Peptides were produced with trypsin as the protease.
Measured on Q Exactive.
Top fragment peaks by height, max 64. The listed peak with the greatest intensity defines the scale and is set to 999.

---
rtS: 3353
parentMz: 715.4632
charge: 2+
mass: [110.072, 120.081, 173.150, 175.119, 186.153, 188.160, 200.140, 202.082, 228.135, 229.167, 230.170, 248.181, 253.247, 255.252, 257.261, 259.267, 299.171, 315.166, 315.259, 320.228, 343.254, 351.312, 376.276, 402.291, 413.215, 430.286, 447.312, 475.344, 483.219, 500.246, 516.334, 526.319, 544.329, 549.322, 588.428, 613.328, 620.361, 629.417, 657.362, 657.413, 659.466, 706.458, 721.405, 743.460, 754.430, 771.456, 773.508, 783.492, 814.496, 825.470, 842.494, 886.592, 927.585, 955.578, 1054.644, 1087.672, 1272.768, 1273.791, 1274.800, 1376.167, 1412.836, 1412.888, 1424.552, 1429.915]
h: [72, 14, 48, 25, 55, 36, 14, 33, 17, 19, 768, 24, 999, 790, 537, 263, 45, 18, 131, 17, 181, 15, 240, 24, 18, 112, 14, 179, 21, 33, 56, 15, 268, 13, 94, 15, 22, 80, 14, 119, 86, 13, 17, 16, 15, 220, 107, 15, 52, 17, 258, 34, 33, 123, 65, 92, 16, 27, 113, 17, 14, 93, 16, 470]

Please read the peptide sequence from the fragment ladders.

Neutral mass 1428.912 Da (precursor m/z 715.4632, 2+).

y ladder from the C-terminus, baseline water + proton = 19.018:
y1 376.276: +357.258 = K(+229.16)
y2 475.344: +99.068 = V
y3 588.428: +113.084 = L/I
y4 659.466: +71.038 = A
y5 773.508: +114.042 = N
y6 886.592: +113.084 = L/I
y8 1087.672: +201.080 = a gap that could be N + S
Going from the last y ion to the whole peptide (MH+): 342.25 = L/I with the terminal +229.16

Take a proton (1.007) as the start and read the b series from the N-terminus:
b1 343.254: +342.247 = L/I with the terminal +229.16
b2 430.286: +87.032 = S
b3 544.329: +114.043 = N
b4 657.413: +113.084 = L/I
b5 771.456: +114.043 = N
b6 842.494: +71.038 = A
b7 955.578: +113.084 = L/I
b8 1054.644: +99.066 = V
From the final b ion to the whole peptide (MH+ minus water): 357.26 = K(+229.16)

The matched peptide is [TMT6plex]-ISNINAIVK[TMT6plex], calculated mass 1428.907 Da. The mass differences alone cannot distinguish L from I.

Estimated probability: 99%
Identified fragments:
| m/z | ion |
|---|---|
| 230.17 | intact tag |
| 299.17 | int. INA |
| 315.17 | int. SNI |
| 315.26 | a1 |
| 343.25 | b1 |
| 376.28 | y1 |
| 402.29 | a2 |
| 413.22 | int. NINA |
| 430.29 | b2 |
| 475.34 | y2 |
| 516.33 | a3 |
| 526.32 | b3-18 |
| 544.33 | b3 |
| 588.43 | y3 |
| 629.42 | a4 |
| 657.41 | b4 |
| 659.47 | y4 |
| 706.46 | parent-18(2+) |
| 743.46 | a5 |
| 754.43 | b5-17 |
| 771.46 | b5 |
| 773.51 | y5 |
| 814.50 | a6 |
| 825.47 | b6-17 |
| 842.49 | b6 |
| 886.59 | y6 |
| 927.59 | a7 |
| 955.58 | b7 |
| 1054.64 | b8 |
| 1087.67 | y8 |
| 1429.92 | parent |